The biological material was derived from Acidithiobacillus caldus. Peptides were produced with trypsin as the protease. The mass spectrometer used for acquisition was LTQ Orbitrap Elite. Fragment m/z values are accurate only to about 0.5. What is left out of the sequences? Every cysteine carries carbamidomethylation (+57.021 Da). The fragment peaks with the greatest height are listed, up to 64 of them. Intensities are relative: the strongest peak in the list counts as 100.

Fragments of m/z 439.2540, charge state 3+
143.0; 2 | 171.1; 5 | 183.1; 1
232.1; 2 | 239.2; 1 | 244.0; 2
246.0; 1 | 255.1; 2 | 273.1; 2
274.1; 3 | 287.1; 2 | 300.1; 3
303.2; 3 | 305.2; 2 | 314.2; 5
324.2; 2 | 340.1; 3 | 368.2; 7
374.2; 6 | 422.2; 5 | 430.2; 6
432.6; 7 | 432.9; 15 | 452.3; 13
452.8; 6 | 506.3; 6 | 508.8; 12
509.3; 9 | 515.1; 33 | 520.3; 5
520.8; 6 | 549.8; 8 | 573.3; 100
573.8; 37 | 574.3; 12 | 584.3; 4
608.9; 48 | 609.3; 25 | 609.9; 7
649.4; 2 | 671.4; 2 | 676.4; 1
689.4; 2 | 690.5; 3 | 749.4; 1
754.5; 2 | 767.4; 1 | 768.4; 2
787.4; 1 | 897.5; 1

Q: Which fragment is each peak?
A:
mz,ion
314.2,y5^2
452.3,y7^2
508.8,y8^2
573.3,y9^2
608.9,y10^2
171.1,b2
300.1,b3
689.4,b6

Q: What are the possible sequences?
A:
  VAELFEARRPK	high

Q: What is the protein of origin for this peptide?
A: DNA-directed RNA polymerase subunit beta' (rpoC, A0A1E7YXM4), residues 1129 to 1139.

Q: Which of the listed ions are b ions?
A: b2, b3 and b6.